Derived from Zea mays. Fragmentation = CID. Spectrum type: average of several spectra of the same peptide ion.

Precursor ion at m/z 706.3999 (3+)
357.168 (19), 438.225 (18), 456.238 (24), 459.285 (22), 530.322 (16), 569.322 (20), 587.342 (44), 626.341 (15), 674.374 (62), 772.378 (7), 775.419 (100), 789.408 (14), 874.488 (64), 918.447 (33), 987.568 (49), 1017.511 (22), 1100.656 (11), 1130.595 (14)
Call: ELNVLGYEVILVTSGAVGVGK
Estimated confidence: high
Not ruled out: none
Modifications: none; Intensity explained: 100%; Order not fixed by the main ion series: E1-N3, V17-K21
Marked peaks: 357.17 (b(3)+), 438.23 (b(4)-H2O+), 456.24 (b(4)+), 459.29 (y(5)+), 530.32 (y(6)+), 569.32 (b(5)+), 587.34 (y(7)+), 626.34 (b(6)+), 674.37 (y(8)+), 772.38 (b(7)-NH3+), 775.42 (y(9)+), 789.41 (b(7)+), 874.49 (y(10)+), 918.45 (b(8)+), 987.57 (y(11)+), 1017.51 (b(9)+), 1100.66 (y(12)+), 1130.60 (b(10)+)